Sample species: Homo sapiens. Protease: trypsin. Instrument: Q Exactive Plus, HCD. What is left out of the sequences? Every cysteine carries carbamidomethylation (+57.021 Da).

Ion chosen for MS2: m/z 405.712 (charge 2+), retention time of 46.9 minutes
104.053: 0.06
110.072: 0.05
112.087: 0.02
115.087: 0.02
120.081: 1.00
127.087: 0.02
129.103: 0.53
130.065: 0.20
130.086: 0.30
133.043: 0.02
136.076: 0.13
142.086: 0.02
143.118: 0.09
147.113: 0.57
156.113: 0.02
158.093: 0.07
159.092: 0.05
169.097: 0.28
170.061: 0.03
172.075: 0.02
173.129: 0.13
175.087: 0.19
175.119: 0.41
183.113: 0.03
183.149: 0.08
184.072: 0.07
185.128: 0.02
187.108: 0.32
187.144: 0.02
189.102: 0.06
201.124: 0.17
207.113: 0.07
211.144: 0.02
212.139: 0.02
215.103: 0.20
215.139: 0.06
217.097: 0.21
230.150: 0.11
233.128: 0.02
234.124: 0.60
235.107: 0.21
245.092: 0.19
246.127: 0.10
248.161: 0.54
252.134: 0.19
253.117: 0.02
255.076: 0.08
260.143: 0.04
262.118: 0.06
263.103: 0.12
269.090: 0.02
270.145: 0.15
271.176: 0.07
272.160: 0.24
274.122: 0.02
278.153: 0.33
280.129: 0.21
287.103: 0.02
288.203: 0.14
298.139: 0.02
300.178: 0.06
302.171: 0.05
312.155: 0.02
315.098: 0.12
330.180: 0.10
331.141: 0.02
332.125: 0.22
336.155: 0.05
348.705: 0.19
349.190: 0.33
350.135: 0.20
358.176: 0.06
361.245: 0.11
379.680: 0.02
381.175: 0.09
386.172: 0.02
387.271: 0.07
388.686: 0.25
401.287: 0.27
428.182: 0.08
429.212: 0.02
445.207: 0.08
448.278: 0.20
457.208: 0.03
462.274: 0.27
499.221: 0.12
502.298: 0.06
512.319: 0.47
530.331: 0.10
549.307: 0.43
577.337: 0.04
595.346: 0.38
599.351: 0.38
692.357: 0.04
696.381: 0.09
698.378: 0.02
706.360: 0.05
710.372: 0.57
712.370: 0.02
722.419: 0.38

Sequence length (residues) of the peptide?
A total of 7 residues.

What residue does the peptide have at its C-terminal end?
K, lysine.

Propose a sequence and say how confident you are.
1) NFSLAMK 0.99

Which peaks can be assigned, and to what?
104.053 is immonium M, 120.081 is immonium F, 129.103 is y1-H2O, 130.086 is y1-NH3, 147.113 is y1, 234.124 is a2, 245.092 is b2-NH3, 260.143 is y2-H2O, 262.118 is b2, 272.160 is int SLA, 278.153 is y2, 331.141 is b3-H2O, 332.125 is b3-NH3, 349.190 is y3, 445.207 is b4-NH3, 462.274 is y4, 549.307 is y5, 696.381 is y6

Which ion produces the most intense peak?
That peak, m/z 120.081, is immonium F: the immonium ion of phenylalanine.

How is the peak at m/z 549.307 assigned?
Ion y5 is the peak at m/z 549.307: the last 5 residues (SLAMK), charge 1+.

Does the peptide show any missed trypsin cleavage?
No missed cleavages.

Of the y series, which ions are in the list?
y1, y2, y3, y4, y5 and y6.